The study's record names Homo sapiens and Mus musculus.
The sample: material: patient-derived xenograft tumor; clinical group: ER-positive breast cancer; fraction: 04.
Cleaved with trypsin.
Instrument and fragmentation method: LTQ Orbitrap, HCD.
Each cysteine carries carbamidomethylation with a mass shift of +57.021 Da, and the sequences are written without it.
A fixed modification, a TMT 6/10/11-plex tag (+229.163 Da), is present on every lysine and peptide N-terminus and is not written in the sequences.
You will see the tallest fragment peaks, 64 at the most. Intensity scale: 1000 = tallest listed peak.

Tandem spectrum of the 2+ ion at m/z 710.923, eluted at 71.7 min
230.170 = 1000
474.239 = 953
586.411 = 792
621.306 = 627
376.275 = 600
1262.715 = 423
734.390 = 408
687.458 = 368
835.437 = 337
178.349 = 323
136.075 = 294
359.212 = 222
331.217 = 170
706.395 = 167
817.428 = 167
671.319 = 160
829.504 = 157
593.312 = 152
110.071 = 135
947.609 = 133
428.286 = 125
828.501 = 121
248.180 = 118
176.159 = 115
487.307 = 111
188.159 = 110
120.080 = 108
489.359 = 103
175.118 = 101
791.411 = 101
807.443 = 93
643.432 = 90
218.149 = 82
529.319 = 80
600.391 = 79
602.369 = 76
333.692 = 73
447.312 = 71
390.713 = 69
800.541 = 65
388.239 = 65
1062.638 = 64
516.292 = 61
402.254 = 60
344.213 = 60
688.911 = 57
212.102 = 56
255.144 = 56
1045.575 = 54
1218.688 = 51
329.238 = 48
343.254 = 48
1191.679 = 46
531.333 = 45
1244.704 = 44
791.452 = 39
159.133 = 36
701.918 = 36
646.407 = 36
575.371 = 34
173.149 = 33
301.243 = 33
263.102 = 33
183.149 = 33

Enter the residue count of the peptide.
8 residues in total.

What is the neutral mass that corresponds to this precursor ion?
Result 1419.831 Da; calc: (m/z − 1.00728) × 2.

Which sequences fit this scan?
EDFITPLK [secure, 99%]

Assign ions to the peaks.
ion	m/z
immonium F	120.08
cleaved tag	230.17
DF internal	263.10
a1	331.22
b1	359.21
y1	376.28
b2	474.24
y2	489.36
y3	586.41
a3	593.31
b3	621.31
y4	687.46
p-H2O++	701.92
a4	706.40
b4	734.39
y5	800.54
a5	807.44
b5-H2O	817.43
b5	835.44
y6	947.61
b7	1045.58
y7	1062.64